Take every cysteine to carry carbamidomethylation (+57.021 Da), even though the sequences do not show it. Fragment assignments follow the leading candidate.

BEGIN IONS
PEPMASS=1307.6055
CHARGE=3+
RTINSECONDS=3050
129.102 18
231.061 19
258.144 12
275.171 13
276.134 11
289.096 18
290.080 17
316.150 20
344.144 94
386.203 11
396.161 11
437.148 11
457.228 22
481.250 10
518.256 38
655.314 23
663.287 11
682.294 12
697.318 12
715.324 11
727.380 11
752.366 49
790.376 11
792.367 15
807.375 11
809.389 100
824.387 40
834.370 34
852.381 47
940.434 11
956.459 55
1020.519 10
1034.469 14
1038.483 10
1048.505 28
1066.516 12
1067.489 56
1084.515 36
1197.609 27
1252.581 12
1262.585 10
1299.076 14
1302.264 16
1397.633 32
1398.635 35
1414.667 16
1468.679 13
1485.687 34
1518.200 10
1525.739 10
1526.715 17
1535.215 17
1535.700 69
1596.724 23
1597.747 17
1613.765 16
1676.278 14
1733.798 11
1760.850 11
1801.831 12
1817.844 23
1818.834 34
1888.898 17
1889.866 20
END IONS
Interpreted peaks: 275.171 y2 | 518.256 y4 | 655.314 y5 | 752.366 y6 | 809.389 y7 | 956.459 y8 | 1084.515 y9 | 1197.609 y10 | 1485.687 y12 | 1613.765 y13 | 807.375 y13++ | 1817.844 y15 | 1262.585 y21++ | 1535.215 y26++ | 231.061 b2 | 344.144 b3 | 457.228 b4 | 715.324 b7 | 852.381 b8 | 1048.505 b10 | 1397.633 b13 | 1525.739 b14 | 129.102 y1-H2O | 258.144 y2-NH3 | 386.203 y3-H2O | 792.367 y7-NH3 | 1066.516 y9-H2O | 1067.489 y9-NH3 | 1468.679 y12-NH3 | 1596.724 y13-NH3 | 697.318 b7-H2O | 834.370 b8-H2O | 790.376 b15-NH3++ | 316.150 a3 | 824.387 a8 | 276.134 int FQ | 289.096 int QC | 290.080 int CE | 396.161 int NGSH | 437.148 int CEF | 1398.635 b13 13C | 1818.834 y15 13C
Rank 1: DDILNGSHPVSFDKACEFAGFQCQIQFGPHNEQK
Probability: 99%
Modified residues: only the fixed ones
Molecular formula: C171H250N48O55S2
Calculated mass: 3919.7683 Da
Intensity explained: 77%
Cleavages seen: 19 of 33
Residues the ladder does not order: N5-S7, P9-V10, S11-D13, A15-A19, G20-F21, C23-Q24, N31-E32, Q33-K34

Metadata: Sample from Homo sapiens. Recorded for this sample: clinical group: histologically normal; time: fetal; material: heart; extract: basic reversed-phase peptide fractionation; method: basic reversed-phase fractionation, LTQ Orbitrap Elite; fraction: 14. Proteins were proteolysed with trypsin. Fragment ions were generated by HCD.